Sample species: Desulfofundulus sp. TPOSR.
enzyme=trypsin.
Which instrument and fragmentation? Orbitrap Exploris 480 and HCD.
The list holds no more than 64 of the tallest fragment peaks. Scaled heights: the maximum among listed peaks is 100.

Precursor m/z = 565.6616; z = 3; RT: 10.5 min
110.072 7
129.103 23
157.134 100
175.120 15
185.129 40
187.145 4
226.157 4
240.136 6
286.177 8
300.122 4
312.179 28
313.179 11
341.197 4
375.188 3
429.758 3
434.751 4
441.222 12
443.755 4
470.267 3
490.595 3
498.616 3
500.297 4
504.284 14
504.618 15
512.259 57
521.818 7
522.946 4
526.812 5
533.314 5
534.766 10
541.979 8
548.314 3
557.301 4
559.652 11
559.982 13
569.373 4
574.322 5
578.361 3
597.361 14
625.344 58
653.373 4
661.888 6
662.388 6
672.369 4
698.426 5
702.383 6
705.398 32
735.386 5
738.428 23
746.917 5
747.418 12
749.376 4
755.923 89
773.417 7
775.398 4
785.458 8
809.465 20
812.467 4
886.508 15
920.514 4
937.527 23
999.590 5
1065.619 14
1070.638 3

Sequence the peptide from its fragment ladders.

At charge 3+, a precursor m/z of 565.6616 gives a neutral mass of 1693.963 Da.

y ladder (C-terminus first), start = water + proton (19.018):
y1 175.120: +156.102 = R
y2 312.179: +137.059 = H
y3 441.222: +129.043 = E
y4 512.259: +71.037 = A
y5 625.344: +113.085 = L/I
y6 738.428: +113.084 = L/I
y7 809.465: +71.037 = A
y8 937.527: +128.062 = Q
y9 1065.619: +128.092 = K
From: last y ion; to: whole peptide (MH+); difference: 629.35 = an unassigned stretch

b ladder, starting at 1.007 for a proton, read from the N-terminus:
b2 185.129: +184.122 = a gap consistent with A + L/I
b3 286.177: +101.048 = T
b 886.508: +600.331 = an unassigned stretch

b 286.177 plus y 1065.619 differs from the neutral mass plus two protons by 344.18 = an unassigned stretch

The steps fix <gap 184.122>T<gap 344.18>KQALLAEHR, where a mass stands for residues that they leave open. Read L as L or I.

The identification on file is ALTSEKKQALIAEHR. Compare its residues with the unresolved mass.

Gap 184.122 -> AL (184.121)
Gap 344.18 -> SEK (344.170)
The whole peptide comes to 1693.948 Da, against 1693.963 measured.

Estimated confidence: secure, 99%
What each peak is: 175.120 -> y1 | 312.179 -> y2 | 441.222 -> y3 | 512.259 -> y4 | 625.344 -> y5 | 313.179 -> y5++ | 738.428 -> y6 | 809.465 -> y7 | 937.527 -> y8 | 1065.619 -> y9 | 533.314 -> y9++ | 597.361 -> y10++ | 661.888 -> y11++ | 705.398 -> y12++ | 755.923 -> y13++ | 504.284 -> y13+++ | 812.467 -> y14++ | 541.979 -> y14+++ | 185.129 -> b2 | 286.177 -> b3 | 886.508 -> b8 | 443.755 -> b8++ | 653.373 -> y11-NH3++ | 746.917 -> y13-H2O++ | 434.751 -> b8-H2O++ | 470.267 -> b9-H2O++ | 526.812 -> b10-H2O++ | 157.134 -> a2 | 559.652 -> p-H2O+++ | 559.982 -> p-NH3+++ | 110.072 -> immonium H | 504.618 -> y13+++ iso1 | 662.388 -> y11++ iso1